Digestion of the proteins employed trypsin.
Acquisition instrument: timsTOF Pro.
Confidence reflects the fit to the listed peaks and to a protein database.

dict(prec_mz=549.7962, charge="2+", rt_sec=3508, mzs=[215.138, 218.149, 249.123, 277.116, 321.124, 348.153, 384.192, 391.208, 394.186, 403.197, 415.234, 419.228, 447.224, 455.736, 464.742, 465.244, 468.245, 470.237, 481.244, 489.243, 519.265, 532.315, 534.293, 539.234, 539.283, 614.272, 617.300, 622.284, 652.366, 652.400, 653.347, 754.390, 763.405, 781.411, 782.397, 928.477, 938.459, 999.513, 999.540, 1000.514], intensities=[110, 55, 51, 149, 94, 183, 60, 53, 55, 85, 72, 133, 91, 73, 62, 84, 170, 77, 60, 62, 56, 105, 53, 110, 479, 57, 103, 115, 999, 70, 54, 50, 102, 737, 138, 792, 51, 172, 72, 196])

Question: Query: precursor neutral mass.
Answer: 1097.578 Da. Working: subtract the proton mass 1.00728 from the m/z, then multiply by 2.

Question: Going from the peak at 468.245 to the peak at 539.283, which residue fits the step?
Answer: Taking the difference yields 71.038, in agreement with alanine (A), residue mass 71.037.

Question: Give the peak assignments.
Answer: 218.15 -> y2, 468.25 -> y4, 539.28 -> y5, 652.37 -> y6, 781.41 -> y7, 391.21 -> y7++, 928.48 -> y8, 464.74 -> y8++, 999.51 -> y9, 447.22 -> b4, 763.41 -> y7-H2O, 455.74 -> y8-H2O++, 419.23 -> a4, 249.12 -> FE-CO internal, 277.12 -> FE internal, 348.15 -> AFE internal, 1000.51 -> y9 iso1

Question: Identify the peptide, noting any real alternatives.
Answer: VAFELASYAK, probability 99%

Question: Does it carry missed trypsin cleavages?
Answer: Count: 0.